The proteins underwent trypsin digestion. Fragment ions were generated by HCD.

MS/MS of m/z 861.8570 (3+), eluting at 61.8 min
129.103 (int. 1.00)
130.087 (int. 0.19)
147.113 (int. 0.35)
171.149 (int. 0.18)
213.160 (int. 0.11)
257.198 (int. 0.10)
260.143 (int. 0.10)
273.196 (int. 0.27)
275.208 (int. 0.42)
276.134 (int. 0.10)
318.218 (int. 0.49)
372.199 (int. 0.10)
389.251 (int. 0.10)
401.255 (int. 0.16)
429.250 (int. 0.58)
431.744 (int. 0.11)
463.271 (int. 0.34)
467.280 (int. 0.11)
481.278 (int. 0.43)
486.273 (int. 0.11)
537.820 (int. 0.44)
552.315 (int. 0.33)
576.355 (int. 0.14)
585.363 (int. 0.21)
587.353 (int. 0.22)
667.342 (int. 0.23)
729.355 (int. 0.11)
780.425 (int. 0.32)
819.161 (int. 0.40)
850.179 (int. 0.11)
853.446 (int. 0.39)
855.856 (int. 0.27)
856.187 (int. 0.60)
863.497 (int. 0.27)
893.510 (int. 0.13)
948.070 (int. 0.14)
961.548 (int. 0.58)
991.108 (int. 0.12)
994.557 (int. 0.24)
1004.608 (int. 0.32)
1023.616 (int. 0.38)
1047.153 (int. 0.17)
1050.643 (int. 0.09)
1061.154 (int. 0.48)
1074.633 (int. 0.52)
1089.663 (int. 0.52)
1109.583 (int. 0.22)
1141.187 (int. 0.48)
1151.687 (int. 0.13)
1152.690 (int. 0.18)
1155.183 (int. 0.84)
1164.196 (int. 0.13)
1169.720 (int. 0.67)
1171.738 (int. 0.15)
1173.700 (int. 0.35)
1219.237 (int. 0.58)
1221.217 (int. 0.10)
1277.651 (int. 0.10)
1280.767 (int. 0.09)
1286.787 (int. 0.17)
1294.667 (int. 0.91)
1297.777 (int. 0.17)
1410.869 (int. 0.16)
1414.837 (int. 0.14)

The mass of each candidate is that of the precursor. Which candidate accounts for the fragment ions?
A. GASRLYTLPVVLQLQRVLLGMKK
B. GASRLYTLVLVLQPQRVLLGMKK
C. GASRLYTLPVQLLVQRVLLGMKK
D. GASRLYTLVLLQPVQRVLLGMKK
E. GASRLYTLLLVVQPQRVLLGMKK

B fits best. The number of matched b and y ions is 12 for A, 24 for B, 13 for C, 17 for D and 17 for E.

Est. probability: 99%
Fragment annotation: y1 (147.113), y2 (275.208), y4 (463.271), y5 (576.355), y10 (1169.720), y10^2+ (585.363), y11 (1297.777), y12 (1410.869), b4 (372.199), b8^2+ (431.744), b9 (961.548), b9^2+ (481.278), b10 (1074.633), b10^2+ (537.820), b11 (1173.700), b11^2+ (587.353), b12 (1286.787), b13 (1414.837), b17^2+ (948.070), b18^2+ (1004.608), b19^2+ (1061.154), b20^2+ (1089.663), b21^2+ (1155.183), b22^2+ (1219.237), y1-H2O (129.103), y1-NH3 (130.087), y2-H2O (257.198), y10-NH3 (1152.690), p-H2O^3+ (855.856), p-NH3^3+ (856.187), int. LV (213.160), int. MK (260.143)